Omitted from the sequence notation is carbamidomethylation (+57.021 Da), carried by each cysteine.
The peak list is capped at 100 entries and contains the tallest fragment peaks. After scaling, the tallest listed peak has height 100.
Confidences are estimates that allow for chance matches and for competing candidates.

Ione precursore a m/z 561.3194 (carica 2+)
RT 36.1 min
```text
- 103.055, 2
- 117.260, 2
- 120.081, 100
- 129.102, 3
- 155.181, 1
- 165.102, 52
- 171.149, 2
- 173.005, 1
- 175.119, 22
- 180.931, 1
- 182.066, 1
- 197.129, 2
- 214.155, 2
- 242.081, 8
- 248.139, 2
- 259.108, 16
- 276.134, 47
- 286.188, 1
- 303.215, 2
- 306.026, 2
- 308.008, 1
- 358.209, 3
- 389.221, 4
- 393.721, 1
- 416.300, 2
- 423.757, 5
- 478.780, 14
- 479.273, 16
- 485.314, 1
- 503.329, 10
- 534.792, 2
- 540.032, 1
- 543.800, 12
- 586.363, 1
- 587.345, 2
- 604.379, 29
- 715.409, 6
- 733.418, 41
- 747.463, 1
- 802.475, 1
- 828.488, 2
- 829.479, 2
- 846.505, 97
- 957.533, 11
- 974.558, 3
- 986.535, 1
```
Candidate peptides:
1. FQLETSLKR | firm
PTMs: none
Molecular formula: C50H84N14O15
Calculated monoisotopic mass: 1120.6241 Da
Explained intensity: 81%
Bond coverage: 8 of 8
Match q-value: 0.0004
Source protein: Aldo-keto reductase family 7 member A3 (AKR7A3, O95154)
Peak labels:
mz,ion
120.081,imm(F)
175.119,y1
248.139,a2
259.108,b2-NH3
276.134,b2
286.188,y2-NH3
303.215,y2
358.209,y6-H2O^2+
389.221,b3
416.300,y3
423.757,y7^2+
478.780,y8-H2O^2+
479.273,y8-NH3^2+
485.314,y4-H2O
503.329,y4
586.363,y5-H2O
587.345,y5-NH3
604.379,y5
715.409,y6-H2O
733.418,y6
828.488,y7-H2O
829.479,y7-NH3
846.505,y7
957.533,y8-NH3
974.558,y8

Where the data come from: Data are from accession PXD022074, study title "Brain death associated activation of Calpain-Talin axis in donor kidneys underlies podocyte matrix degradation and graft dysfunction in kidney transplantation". Sample organism: Homo sapiens. Experimental condition: run type: fraction series; material: kidney cortex biopsy, pooled; fraction: gel slice 16. Proteins were proteolysed with trypsin. The instrument was Q Exactive HF.